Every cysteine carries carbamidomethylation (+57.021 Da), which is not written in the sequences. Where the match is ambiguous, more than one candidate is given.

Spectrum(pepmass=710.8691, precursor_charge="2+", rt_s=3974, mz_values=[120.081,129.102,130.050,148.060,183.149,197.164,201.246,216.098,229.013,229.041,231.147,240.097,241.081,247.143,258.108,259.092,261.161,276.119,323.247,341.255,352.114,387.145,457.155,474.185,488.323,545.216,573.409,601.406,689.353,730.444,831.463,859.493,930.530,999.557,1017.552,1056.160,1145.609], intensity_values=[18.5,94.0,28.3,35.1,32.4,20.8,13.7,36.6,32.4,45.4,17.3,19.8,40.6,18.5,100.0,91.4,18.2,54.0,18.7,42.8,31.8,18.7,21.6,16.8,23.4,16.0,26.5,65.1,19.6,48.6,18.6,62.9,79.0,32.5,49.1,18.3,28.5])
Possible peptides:
1. KIVFLEEASQQE | 0.99
Modifications: none | Calculated mass: 1419.7246 Da | Bond coverage: 9 of 11 | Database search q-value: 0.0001 | Protein match: Guanine deaminase (GDA, Q9Y2T3) | Order taken from the database: K1-V3
Ion assignments: 258.108 [y2-H2O], 259.092 [y2-NH3], 930.530 [b8], 601.406 [b5], 859.493 [b7], 276.119 [y2], 1017.552 [b9], 730.444 [b6], 341.255 [b3], 216.098 [int. SQ], 148.060 [y1], 999.557 [b9-H2O], 1145.609 [b10], 130.050 [y1-H2O], 573.409 [a5], 488.323 [b4], 323.247 [b3-H2O], 247.143 [int. VF], 120.081 [F immonium], 261.161 [int. FL], 474.185 [y4-NH3], 545.216 [y5-NH3]

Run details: Sample origin: Homo sapiens. Sample conditions: material: frontal cortex; clinical group: Alzheimer's disease. The protease here was Lys-N. The spectra come from Orbitrap Eclipse, and fragmentation was by HCD.